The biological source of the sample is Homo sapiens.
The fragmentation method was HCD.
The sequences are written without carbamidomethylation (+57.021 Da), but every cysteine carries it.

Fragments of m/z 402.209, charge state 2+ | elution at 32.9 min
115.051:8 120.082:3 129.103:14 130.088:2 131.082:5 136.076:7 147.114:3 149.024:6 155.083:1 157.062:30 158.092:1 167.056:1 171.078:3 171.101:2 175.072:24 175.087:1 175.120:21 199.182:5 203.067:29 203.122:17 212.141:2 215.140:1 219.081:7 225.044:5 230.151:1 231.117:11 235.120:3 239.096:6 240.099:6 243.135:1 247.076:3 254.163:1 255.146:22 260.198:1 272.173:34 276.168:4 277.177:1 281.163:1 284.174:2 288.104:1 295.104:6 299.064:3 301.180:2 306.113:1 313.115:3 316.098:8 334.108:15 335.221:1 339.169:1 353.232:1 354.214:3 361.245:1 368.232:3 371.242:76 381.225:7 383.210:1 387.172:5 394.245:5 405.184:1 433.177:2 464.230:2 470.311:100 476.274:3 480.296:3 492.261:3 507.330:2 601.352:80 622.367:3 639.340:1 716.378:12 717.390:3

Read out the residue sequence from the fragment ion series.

Precursor (2+) at m/z 402.209: neutral mass 802.403 Da.

Here is the y series, read from the C-terminus and starting from water plus a proton (19.018):
y1 175.120: +156.102 = R
y2 272.173: +97.053 = P
y3 371.242: +99.069 = V
y4 470.311: +99.069 = V
y5 601.352: +131.041 = M
y6 716.378: +115.026 = D
Spacing between the final y ion and MH+: 87.03 = S

The b-ion series, read from the N-terminus, with a start of 1.007 (one proton):
b2 203.067: +202.060 = a gap that fits A + M, or D + S (order open)
b3 334.108: +131.041 = M
b4 433.177: +99.069 = V
How far from the last b ion to MH+ minus water? 352.22 = a gap (residues unknown)

The spectrum matches SDMVVPR, whose calculated mass is 802.401 Da.

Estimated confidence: high, 99%
Matched peaks: 158.092 [y1-NH3], 175.072 [a2], 175.120 [y1], 203.067 [b2], 203.122 [int. MV-CO], 219.081 [int. DM-CO], 231.117 [int. MV], 247.076 [int. DM], 254.163 [y2-H2O], 255.146 [y2-NH3], 272.173 [y2], 301.180 [y5²⁺], 306.113 [a3], 316.098 [b3-H2O], 334.108 [b3], 353.232 [y3-H2O], 354.214 [y3-NH3], 371.242 [y3], 405.184 [a4], 433.177 [b4], 470.311 [y4], 601.352 [y5], 716.378 [y6]